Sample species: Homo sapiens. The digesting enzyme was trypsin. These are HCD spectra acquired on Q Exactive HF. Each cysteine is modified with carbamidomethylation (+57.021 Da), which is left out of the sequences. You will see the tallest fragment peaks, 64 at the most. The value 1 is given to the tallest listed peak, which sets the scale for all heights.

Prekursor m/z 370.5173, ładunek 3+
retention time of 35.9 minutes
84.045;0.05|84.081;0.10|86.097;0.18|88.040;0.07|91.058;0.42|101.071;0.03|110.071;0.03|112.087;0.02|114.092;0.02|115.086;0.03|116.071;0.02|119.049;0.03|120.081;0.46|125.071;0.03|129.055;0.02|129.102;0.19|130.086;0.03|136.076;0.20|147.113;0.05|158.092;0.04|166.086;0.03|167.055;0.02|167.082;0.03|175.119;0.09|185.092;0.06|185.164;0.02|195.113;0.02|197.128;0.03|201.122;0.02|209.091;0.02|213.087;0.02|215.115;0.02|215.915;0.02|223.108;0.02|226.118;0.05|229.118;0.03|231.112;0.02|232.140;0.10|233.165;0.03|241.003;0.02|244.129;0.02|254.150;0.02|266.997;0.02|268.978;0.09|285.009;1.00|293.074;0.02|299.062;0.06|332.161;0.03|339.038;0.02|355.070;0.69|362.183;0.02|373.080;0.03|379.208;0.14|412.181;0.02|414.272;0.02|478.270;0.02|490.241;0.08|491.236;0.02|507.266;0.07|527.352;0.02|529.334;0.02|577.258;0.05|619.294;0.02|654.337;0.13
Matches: {"DPDKFQFGR": "99%"}
PTMs: none | Elemental formula: C50H72N14O15 | Theoretical neutral mass: 1108.5302 Da | Error: -0.1 ppm | Explained intensity: 28% | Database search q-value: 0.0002
Peak identities:
imm(Q-NH3) 84.045
imm(K-NH3) 84.081
a1 88.040
imm(Q) 101.071
imm(R-NH3) 112.087
imm(F) 120.081
y1-NH3 158.092
y1 175.119
a2 185.092
b2 213.087
y2-NH3 215.115
y2 232.140
y3-NH3 362.183
y3 379.208
y4-NH3 490.241
y4 507.266
y5 654.337